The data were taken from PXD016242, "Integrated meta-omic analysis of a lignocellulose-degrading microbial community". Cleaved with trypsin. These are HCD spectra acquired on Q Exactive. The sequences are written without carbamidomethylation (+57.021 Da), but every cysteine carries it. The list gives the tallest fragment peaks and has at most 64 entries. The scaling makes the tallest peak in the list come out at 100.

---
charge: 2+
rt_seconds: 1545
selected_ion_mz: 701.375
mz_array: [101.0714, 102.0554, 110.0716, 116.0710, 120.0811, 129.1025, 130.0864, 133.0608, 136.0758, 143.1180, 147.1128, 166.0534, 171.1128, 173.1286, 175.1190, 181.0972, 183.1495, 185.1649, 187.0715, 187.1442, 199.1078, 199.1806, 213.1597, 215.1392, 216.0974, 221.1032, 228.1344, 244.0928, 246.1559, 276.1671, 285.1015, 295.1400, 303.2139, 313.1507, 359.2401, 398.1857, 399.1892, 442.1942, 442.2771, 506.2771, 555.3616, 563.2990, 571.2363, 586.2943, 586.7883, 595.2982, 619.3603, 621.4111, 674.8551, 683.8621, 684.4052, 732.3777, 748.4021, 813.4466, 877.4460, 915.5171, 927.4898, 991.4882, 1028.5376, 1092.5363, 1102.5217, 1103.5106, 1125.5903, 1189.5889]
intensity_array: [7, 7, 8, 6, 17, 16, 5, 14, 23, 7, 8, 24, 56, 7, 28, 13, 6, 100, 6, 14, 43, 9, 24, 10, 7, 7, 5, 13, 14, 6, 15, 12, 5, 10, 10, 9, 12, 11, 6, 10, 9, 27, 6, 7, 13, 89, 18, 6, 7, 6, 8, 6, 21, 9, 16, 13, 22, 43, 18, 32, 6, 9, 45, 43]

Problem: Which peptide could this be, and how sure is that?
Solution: VIPTNEELM(+15.99)IAR - high, 99%

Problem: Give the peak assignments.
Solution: imm(E) at 102.06, internal PT-CO at 171.11, y1 at 175.12, internal PT-H2O at 181.10, a2 at 185.16, internal PT at 199.11, b2 at 213.16, internal TN at 216.10, internal NE at 244.09, y2 at 246.16, internal PTN-H2O at 295.14, internal PTN at 313.15, y3 at 359.24, internal PTNE at 442.19, y4-CH4SO at 442.28, y4 at 506.28, y5-CH4SO at 555.36, y10-CH4SO(2+) at 563.30, internal PTNEE at 571.24, y10-H2O(2+) at 586.29, y10-NH3(2+) at 586.79, y10(2+) at 595.30, y5 at 619.36, y6-CH4SO at 684.41, y6 at 748.40, y7-CH4SO at 813.45, y7 at 877.45, y8-CH4SO at 927.49, y8 at 991.49, y9-CH4SO at 1028.54, y9 at 1092.54, y10-CH4SO at 1125.59, y10 at 1189.59

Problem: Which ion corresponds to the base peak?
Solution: m/z 185.1649 is identified as a2, representing the first 2 residues (VI), charge 1+, minus CO.

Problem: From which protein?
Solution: Acetate kinase (ackA, A0A1H2YPK8, Tepidimicrobium xylanilyticum), residues 379 to 390.

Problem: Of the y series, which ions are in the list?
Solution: y1, y2, y3, y4, y5, y6, y7, y8, y9 and y10.